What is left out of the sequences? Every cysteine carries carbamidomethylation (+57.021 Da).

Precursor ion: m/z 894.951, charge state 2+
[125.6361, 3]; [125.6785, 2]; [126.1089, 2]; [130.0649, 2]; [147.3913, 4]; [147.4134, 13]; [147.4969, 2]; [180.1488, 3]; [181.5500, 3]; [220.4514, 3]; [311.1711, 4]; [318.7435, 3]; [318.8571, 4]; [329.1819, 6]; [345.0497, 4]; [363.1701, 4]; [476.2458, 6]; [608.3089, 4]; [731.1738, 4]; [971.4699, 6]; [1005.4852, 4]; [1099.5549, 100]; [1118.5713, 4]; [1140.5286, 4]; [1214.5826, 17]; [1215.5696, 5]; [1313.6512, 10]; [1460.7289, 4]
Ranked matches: {"LSQFVDPGTYSSGFRK": "90%"}
Mods: none | Monoisotopic mass: 1787.8842 Da | Matched intensity: 63% | Bonds covered: 4 of 15 | Source protein: Uncharacterized protein LOC113496072 (LOC113496072, A0A7E5VRQ4) | Measured neutral mass: 1787.887 Da | Stretches of unproven order: L1-Q3, P7-K16
Peak assignments: 311.1711 b3-H2O, 329.1819 b3, 363.1701 internal SQF, 1099.5549 y10, 1214.5826 y11, 1313.6512 y12, 1460.7289 y13

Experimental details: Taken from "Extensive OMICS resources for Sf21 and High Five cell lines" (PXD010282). The study's record names Spodoptera frugiperda and Trichoplusia ni. Conditions of this sample: strain: High Five; material: cells; extract: tryptic peptides, high pH reversed-phase prefractionated; method: MaxQuant Andromeda peak list, HCD FTMS. Proteins were subjected to digestion with trypsin. Multiply charged fragments may be listed at their singly charged m/z, since the data were charge-deconvoluted.